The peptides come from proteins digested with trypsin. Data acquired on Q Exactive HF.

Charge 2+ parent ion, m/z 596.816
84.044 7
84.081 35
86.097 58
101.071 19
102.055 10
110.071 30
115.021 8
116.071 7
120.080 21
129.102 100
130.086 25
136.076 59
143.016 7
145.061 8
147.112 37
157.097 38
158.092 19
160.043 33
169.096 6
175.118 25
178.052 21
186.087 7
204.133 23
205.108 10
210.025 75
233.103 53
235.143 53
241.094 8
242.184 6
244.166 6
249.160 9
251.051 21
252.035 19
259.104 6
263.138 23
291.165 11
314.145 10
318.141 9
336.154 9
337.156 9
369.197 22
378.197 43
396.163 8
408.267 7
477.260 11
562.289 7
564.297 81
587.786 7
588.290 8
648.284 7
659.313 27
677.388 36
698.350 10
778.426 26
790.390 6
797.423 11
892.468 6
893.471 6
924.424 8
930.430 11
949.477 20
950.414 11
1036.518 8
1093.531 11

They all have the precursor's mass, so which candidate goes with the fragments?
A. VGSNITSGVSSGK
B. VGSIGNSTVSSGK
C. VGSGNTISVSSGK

The answer is VGSGNTISVSSGK, option C. Ion matches (b and y): 9 for A, 9 for B and 13 for C.

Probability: 90%
Fragment ions:
84.081 → imm. K-NH3
86.097 → imm. L/I
129.102 → a2
130.086 → y1-NH3
145.061 → int GS
147.112 → y1
157.097 → b2
204.133 → y2
241.094 → int SGN-H2O
259.104 → int SGN
291.165 → y3
378.197 → y4
477.260 → y5
564.297 → y6
588.290 → p-NH3++
677.388 → y7
698.350 → b8-H2O
778.426 → y8
797.423 → b9-H2O
892.468 → y9
893.471 → y9 isotope
949.477 → y10
1036.518 → y11
1093.531 → y12